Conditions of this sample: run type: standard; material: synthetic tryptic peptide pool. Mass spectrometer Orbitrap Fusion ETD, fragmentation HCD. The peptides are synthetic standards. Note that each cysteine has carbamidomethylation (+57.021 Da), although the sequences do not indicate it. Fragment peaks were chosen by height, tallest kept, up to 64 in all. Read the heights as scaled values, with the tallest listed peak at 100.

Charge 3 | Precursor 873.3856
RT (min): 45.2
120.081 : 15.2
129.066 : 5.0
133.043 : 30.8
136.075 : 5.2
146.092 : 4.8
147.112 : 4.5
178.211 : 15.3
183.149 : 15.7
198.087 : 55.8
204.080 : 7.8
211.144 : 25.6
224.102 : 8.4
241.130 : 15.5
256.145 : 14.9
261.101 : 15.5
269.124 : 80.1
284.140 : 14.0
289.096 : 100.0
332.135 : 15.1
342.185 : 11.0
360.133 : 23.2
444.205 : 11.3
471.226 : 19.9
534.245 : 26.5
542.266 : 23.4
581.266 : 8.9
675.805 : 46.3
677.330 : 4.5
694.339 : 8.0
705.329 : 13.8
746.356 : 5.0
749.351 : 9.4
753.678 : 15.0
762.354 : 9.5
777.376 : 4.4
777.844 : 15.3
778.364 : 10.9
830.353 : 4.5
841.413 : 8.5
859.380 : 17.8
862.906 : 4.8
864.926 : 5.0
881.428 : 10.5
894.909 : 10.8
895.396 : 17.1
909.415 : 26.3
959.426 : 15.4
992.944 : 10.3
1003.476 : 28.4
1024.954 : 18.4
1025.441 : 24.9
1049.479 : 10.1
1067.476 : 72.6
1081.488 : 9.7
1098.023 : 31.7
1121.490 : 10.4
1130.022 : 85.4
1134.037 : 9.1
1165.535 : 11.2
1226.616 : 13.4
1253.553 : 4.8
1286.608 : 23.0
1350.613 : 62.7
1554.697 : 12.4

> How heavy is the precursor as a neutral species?
2617.135 Da, calculated as (m/z − 1.00728) × 3.

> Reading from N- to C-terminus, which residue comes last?
K, that is, lysine.

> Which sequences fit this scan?
#1 AGCAPLMEAYGFPWPEM(ox)LHCHK: 0.99

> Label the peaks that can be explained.
| m/z | ion |
|---|---|
| 120.08 | imm. F |
| 129.07 | b_2 |
| 133.04 | imm. C(cam) |
| 136.08 | imm. Y |
| 147.11 | y_1 |
| 183.15 | int PL-CO |
| 211.14 | int PL |
| 256.15 | int PW-CO |
| 261.10 | a_3 |
| 284.14 | int PW |
| 289.10 | b_3 |
| 332.14 | a_4 |
| 342.19 | int PLM |
| 360.13 | b_4 |
| 444.21 | y_3 |
| 471.23 | int PLME |
| 534.25 | y_8^2+ |
| 542.27 | int PLMEA |
| 581.27 | y_4 |
| 675.81 | y_10^2+ |
| 677.33 | y_5-NH3 |
| 694.34 | y_5 |
| 705.33 | int PLMEAY |
| 749.35 | y_11^2+ |
| 777.38 | y_6-CH4SO |
| 777.84 | y_12^2+ |
| 830.35 | b_8 |
| 859.38 | y_13^2+ |
| 862.91 | y_14-CH4SO^2+ |
| 894.91 | y_14^2+ |
| 895.40 | y_14^2+ isotope |
| 959.43 | y_15^2+ |
| 992.94 | y_16-CH4SO^2+ |
| 1003.48 | y_8-CH4SO |
| 1024.95 | y_16^2+ |
| 1025.44 | y_16^2+ isotope |
| 1049.48 | y_8-H2O |
| 1067.48 | y_8 |
| 1081.49 | y_17^2+ |
| 1098.02 | y_18-CH4SO^2+ |
| 1121.49 | b_11 |
| 1130.02 | y_18^2+ |
| 1165.54 | y_19^2+ |
| 1253.55 | y_9 |
| 1286.61 | y_10-CH4SO |
| 1350.61 | y_10 |
| 1554.70 | y_12 |

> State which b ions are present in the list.
b2, b3, b4, b8 and b11.